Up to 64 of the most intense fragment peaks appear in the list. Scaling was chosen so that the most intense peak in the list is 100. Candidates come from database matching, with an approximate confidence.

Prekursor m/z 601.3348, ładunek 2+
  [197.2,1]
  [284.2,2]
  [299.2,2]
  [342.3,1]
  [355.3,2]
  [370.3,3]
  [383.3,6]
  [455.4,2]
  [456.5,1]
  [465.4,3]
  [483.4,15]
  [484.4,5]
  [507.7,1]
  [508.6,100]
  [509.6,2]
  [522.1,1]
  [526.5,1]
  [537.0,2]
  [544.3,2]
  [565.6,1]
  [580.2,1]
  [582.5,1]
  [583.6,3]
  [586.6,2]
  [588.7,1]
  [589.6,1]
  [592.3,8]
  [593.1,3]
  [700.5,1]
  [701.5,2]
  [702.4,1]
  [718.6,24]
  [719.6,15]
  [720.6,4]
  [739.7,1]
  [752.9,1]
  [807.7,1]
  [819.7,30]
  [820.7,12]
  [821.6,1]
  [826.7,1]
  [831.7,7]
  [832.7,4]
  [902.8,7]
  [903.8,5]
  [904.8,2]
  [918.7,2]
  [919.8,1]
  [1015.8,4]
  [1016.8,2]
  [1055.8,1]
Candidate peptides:
  DAPVPYWIIK: 90%
Modified residues: none
Theoretical neutral mass: 1200.6543 Da
Explained intensity: 51%
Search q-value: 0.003
Order not fixed by the main ion series: P3-V4, P5-K10
Peak assignments: 508.6 y8 2+ | 819.7 y6 | 820.7 y6 iso1 | 383.3 b4 | 1015.8 y8 | 1016.8 y8 iso1 | 544.3 y9 2+

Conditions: Derived from Selaginella moellendorffii. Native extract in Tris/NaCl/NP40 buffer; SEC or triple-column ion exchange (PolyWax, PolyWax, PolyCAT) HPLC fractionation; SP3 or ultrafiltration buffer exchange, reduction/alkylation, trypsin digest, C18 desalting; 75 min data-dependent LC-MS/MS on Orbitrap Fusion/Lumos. Recorded for this sample: run type: fraction series; material: green tissue; extract: native protein extract, size exclusion chromatography; fraction: SEC fraction 20. The proteins had been digested by trypsin. The peptides were measured on Orbitrap Fusion Lumos. Fragment masses are of low resolution, good to about 0.5 m/z.